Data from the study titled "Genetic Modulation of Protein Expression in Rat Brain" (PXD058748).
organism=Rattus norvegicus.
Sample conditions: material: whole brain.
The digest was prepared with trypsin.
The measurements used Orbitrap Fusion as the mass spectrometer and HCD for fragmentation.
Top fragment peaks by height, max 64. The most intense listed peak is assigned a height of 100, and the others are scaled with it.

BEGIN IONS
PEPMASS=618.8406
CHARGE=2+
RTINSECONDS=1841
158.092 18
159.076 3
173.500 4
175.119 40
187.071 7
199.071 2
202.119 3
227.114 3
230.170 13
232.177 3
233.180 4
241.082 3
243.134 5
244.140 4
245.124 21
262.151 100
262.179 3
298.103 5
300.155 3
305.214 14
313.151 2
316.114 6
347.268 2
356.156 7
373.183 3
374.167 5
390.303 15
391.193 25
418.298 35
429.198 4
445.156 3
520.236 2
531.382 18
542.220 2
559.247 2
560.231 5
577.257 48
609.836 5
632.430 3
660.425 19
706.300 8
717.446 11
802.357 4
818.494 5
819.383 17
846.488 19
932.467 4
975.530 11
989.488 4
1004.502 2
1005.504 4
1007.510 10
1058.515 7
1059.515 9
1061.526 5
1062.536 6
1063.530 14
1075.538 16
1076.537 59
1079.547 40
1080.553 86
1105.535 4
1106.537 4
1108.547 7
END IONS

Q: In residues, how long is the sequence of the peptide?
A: 8 amino acid residues.

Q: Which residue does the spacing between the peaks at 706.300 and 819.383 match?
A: The interval measures 113.083 and matches leucine or isoleucine (L/I), residue mass 113.084.

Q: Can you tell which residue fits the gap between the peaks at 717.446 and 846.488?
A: The gap is 129.042, which matches glutamate (E), residue mass 129.043.

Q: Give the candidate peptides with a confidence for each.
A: (tmtpro)-LLEGEESR, probability 99%

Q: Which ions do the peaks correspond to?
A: y1 at 175.119, y2 at 262.151, y3 at 391.193, y4 at 520.236, y5 at 577.257, y6 at 706.300, y7 at 819.383, b1 at 418.298, b2 at 531.382, b3 at 660.425, b4 at 717.446, b5 at 846.488, b6 at 975.530, y1-NH3 at 158.092, y2-H2O at 244.140, y2-NH3 at 245.124, y3-H2O at 373.183, y3-NH3 at 374.167, y5-H2O at 559.247, y5-NH3 at 560.231, y7-NH3 at 802.357, a1 at 390.303, a3 at 632.430, a5 at 818.494, prec-H2O++ at 609.836, int(EG-CO) at 159.076, int(EG) at 187.071, int(LE) at 243.134, int(EGE-H2O) at 298.103, int(LEG) at 300.155, int(EGE) at 316.114, int(LEGE) at 429.198, int(EGEE) at 445.156, cleaved tag at 305.214

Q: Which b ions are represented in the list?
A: b1, b2, b3, b4, b5 and b6.